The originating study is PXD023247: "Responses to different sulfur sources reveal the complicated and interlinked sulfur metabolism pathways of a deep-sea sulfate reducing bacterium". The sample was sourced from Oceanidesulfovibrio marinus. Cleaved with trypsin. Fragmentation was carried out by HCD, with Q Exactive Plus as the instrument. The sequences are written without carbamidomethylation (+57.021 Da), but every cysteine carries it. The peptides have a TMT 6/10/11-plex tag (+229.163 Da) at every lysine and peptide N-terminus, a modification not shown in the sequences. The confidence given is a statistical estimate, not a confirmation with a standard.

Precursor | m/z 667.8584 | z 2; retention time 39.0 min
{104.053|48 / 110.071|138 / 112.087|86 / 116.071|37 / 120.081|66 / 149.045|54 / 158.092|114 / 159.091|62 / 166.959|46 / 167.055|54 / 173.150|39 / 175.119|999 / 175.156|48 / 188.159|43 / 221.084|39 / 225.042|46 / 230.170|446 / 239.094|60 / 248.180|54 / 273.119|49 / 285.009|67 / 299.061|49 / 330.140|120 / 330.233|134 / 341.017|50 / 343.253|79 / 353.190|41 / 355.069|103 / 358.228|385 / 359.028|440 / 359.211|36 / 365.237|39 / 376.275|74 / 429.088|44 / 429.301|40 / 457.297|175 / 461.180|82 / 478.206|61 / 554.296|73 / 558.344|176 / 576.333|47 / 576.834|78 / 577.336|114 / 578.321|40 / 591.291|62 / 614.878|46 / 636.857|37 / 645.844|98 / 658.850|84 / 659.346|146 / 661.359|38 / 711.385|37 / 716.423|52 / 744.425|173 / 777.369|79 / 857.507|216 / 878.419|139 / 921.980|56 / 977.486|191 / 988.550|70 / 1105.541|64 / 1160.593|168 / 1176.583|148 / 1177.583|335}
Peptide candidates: {"QVTWLMGDR": "near certain, 99%"}
PTMs: only the fixed ones; Elemental formula: C56[13C]4H96N15[15N]O16S; Calculated monoisotopic mass: 1333.7015 Da; Bond coverage: 7 of 8; Neutral mass: 1333.702 Da
Marked peaks:
175.12	y1
230.17	whole tag
358.23	b1
857.51	b5
977.49	y8
558.34	b3
457.30	b2
744.43	b4
1160.59	b8
659.35	precursor-NH3 2+
878.42	y7
330.23	a1
330.14	y3-NH3
158.09	y1-NH3
112.09	Imm-R-NH3
658.85	precursor-H2O 2+
461.18	y4-NH3
777.37	y6
988.55	b6
159.09	Imm-W
591.29	y5
478.21	y4
273.12	y2-NH3
104.05	Imm-M
429.30	a2